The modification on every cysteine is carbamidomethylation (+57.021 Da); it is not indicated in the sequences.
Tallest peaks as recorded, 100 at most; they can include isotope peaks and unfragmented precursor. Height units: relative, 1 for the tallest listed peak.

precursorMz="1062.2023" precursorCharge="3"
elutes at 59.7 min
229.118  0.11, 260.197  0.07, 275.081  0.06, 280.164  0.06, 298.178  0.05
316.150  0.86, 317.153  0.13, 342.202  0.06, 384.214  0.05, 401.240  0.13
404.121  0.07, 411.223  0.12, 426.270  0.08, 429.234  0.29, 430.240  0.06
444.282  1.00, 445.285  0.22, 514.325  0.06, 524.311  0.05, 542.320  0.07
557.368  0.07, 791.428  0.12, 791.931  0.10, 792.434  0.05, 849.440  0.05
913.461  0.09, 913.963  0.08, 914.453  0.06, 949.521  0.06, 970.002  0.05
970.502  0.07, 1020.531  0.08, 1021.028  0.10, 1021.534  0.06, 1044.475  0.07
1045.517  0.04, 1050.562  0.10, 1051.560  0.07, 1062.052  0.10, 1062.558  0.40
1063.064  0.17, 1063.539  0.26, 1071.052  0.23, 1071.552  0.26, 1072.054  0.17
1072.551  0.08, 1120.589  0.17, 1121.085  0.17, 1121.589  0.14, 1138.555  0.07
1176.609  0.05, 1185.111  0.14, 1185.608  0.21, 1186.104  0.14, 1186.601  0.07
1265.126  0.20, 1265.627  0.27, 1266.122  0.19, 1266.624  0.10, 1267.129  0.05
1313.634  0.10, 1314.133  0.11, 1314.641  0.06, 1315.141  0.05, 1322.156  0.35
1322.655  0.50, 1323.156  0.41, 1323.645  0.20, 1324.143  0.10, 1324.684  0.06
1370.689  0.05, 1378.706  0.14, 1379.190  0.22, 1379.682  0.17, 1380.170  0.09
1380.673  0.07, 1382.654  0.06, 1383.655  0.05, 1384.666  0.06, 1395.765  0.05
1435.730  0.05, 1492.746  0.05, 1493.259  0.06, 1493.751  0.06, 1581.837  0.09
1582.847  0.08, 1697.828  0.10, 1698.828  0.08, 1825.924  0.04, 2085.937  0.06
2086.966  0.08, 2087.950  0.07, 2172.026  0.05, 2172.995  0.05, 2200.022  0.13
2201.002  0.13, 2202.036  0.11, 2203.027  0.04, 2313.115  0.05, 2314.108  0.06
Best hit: SLDLLNCEVTTIEDYRAEIFNMIPSLK
Match probability: 0.99
Not ruled out: n/a
Modified residues: only the fixed ones; Chemical formula: C140H226N34O46S2; Monoisotopic mass: 3183.5832 Da; Explained intensity: 71%; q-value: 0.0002
Marked peaks: {"260.197": "y2", "444.282": "y4", "557.368": "y5", "949.521": "y8", "1581.837": "y13", "791.428": "y13^2", "1825.924": "y15", "913.461": "y15^2", "970.002": "y16^2", "1020.531": "y17^2", "1071.052": "y18^2", "1120.589": "y19^2", "1185.111": "y20^2", "1265.126": "y21^2", "1322.156": "y22^2", "1378.706": "y23^2", "1492.746": "y25^2", "316.150": "b3", "429.234": "b4", "542.320": "b5", "426.270": "y4-H2O", "1176.609": "y20-NH3^2", "1313.634": "y22-NH3^2", "411.223": "b4-H2O", "524.311": "b5-H2O", "401.240": "a4", "514.325": "a5", "229.118": "int LD", "275.081": "int NC", "280.164": "int IPS-H2O", "298.178": "int IPS", "342.202": "int LDL", "317.153": "b3 M+1", "430.240": "b4 M+1", "445.285": "y4 M+1", "791.931": "y13^2 M+1", "792.434": "y13^2 M+2", "913.963": "y15^2 M+1", "970.502": "y16^2 M+1", "1021.028": "y17^2 M+1", "1021.534": "y17^2 M+2", "1071.552": "y18^2 M+1", "1072.054": "y18^2 M+2", "1072.551": "y18^2 M+3", "1121.085": "y19^2 M+1", "1121.589": "y19^2 M+2", "1185.608": "y20^2 M+1", "1186.104": "y20^2 M+2", "1186.601": "y20^2 M+3", "1265.627": "y21^2 M+1", "1266.122": "y21^2 M+2", "1266.624": "y21^2 M+3", "1314.133": "y22-NH3^2 M+1", "1314.641": "y22-NH3^2 M+2", "1315.141": "y22-NH3^2 M+3", "1322.655": "y22^2 M+1", "1323.156": "y22^2 M+2", "1493.259": "y25^2 M+1", "1493.751": "y25^2 M+2", "1582.847": "y13 M+1"}

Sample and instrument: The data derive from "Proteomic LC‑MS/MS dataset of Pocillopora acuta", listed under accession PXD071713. The sample originates from Pocillopora acuta. The sample: material: whole larvae (pool of 10); time: stage 4 settler. Proteolytic enzyme: trypsin. Acquired on Q Exactive HF with HCD.